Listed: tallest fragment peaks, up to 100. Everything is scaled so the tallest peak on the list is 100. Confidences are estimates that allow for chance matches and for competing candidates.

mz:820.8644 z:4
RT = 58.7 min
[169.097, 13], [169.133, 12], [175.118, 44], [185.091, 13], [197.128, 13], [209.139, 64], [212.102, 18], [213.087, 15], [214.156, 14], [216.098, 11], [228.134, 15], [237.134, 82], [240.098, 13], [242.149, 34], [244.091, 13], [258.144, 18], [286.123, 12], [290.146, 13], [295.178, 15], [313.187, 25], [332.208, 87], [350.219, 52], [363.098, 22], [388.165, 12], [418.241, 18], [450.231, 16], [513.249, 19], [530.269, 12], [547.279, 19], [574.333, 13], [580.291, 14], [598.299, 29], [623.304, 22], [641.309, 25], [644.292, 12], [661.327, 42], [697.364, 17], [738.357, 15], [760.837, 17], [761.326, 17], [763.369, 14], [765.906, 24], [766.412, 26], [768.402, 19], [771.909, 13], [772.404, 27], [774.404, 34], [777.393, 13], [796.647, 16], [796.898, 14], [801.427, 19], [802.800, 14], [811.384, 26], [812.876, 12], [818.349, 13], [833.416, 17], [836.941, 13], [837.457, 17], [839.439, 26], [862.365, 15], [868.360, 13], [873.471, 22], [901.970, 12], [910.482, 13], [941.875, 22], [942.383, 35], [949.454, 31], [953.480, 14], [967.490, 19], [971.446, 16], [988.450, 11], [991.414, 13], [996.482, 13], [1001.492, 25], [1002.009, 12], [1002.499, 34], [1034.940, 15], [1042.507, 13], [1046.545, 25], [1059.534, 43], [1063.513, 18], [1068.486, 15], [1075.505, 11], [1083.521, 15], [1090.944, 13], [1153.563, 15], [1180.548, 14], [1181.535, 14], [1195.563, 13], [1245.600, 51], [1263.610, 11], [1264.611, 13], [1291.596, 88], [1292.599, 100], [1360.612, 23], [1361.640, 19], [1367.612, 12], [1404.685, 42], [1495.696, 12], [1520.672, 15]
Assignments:
y_1	175.118
a_2	214.156
b_2	242.149
int. GEG	244.091
int. PGM	286.123
y_2	290.146
b_3-H2O	295.178
b_3	313.187
int. C(+57.02)SD	363.098
int. QQM	388.165
y_3	418.241
b_5-NH3	450.231
int. PGMVQ	513.249
y_9 2+	530.269
y_4	547.279
b_6-H2O	580.291
b_6	598.299
y_11 2+	623.304
int. PGMVQQ	641.309
y_5-NH3	644.292
y_5	661.327
b_7	697.364
y_13 2+	760.837
y_6	774.404
y_14 2+	818.349
y_7	873.471
y_16 2+	941.875
y_16 2+ isotope	942.383
b_9	953.480
y_17 2+	991.414
y_18 2+	1034.940
y_9-NH3	1042.507
y_9	1059.534
b_11-NH3	1195.563
y_11	1245.600
y_12	1360.612
y_13	1520.672
Match: QLAPGMVQQMQSVC(+57.02)SDC(+57.02)N(+0.98)GEGEVINEKDR - 0.99
Mods: carbamidomethylation on C14, carbamidomethylation on C17 and deamidation on N18; Elemental formula: C130H214N40O51S4; Monoisotopic mass: 3279.4264 Da; Explained intensity: 36%; Bond coverage: 20 of 28; Taxon: Mus musculus; Measured neutral mass: 3279.428 Da

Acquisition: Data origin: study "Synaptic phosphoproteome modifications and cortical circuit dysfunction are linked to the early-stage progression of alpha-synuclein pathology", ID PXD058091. Sampled organism(s): Mus musculus. Recorded for this sample: strain: C57; material: sensorimotor cortex homogenate; treatment: alpha-synuclein preformed fibrils; time: 3 months post-injection; extract: phosphopeptide enrichment (PolyMAC). The proteins had been digested by trypsin. Instrument: Orbitrap Fusion Lumos (fragmentation by HCD).